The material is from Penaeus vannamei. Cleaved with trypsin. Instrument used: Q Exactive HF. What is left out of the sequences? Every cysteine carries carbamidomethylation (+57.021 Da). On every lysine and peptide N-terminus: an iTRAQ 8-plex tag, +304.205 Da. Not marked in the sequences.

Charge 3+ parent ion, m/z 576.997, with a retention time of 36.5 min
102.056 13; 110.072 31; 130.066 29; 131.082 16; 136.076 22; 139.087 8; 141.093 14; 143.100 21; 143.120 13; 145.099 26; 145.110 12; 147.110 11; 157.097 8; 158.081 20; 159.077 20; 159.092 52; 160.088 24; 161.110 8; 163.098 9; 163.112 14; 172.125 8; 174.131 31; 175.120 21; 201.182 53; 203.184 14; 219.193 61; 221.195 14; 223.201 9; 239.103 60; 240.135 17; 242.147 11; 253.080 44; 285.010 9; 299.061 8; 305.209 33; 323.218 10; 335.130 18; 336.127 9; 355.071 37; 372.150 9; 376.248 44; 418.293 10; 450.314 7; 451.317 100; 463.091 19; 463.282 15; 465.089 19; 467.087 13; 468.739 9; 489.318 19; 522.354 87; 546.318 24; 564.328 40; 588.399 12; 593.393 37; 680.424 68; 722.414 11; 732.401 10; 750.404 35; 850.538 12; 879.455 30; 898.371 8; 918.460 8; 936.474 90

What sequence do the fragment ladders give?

The 3+ precursor at m/z 576.997 corresponds to a neutral mass of 1727.969 Da.

y ladder from the C-terminus, baseline water + proton = 19.018:
y1 451.317: +432.299 = K(+304.21)
y2 522.354: +71.037 = A
y3 593.393: +71.039 = A
y4 680.424: +87.031 = S
y6 850.538: +170.114 = a gap that may be A + V, or G + L/I (this step gives no order)
Delta (MH+ - last y): 878.44 = an open gap

b ladder from the N-terminus, baseline proton = 1.007:
b1 376.248: +375.241 = A with the terminal +304.21
b2 463.282: +87.034 = S
b3 564.328: +101.046 = T
b4 750.404: +186.076 = W
b5 879.455: +129.051 = E
b6 936.474: +57.019 = G

b 936.474 plus y 680.424 differs from the neutral mass plus two protons by 113.09 = L/I

ASTWEGISAAK is the matched peptide, and its calculated mass is 1727.967 Da. The mass differences alone cannot distinguish L from I.

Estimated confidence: 99%
Matched peaks: 451.317 y1, 936.474 b6, 522.354 y2, 680.424 y4, 159.092 W immonium, 376.248 b1, 564.328 b3, 593.393 y3, 750.404 b4, 879.455 b5, 546.318 b3-18, 159.077 int SA, 131.082 int SA-28, 463.282 b2, 102.056 E immonium, 850.538 y6, 722.414 a4, 732.401 b4-18, 918.460 b6-18